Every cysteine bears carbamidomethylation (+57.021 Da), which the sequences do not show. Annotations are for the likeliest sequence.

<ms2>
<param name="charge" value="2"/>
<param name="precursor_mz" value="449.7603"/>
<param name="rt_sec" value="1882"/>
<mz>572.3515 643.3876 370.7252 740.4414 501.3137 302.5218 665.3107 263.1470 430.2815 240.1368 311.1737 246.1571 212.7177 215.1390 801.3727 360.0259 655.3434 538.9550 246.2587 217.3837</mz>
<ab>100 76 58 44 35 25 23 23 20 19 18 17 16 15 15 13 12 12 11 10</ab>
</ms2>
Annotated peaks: 246.1571 y2, 430.2815 y4, 501.3137 y5, 572.3515 y6, 643.3876 y7, 740.4414 y8, 370.7252 y8^2, 311.1737 internal APAA
Proposed peptide: SAPAAAIAAR - secure, 99%
Mods: none | Formula: C38H67N13O12 | Calculated mass: 897.5032 Da | Precursor error: +3.1 ppm | Matched intensity: 65% | Backbone bonds with an ion: 6 of 9 | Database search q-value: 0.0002 | Protein: Beta-nerve growth factor (NGF, P01138) | Species: Homo sapiens | Precursor neutral mass: 897.506 Da

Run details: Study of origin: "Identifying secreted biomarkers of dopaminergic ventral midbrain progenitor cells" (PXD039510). The material is from Homo sapiens. Experimental condition: method: label-free LC-MS/MS, Q Exactive HF-X. Digest: trypsin. The technique used to fragment the peptides was HCD.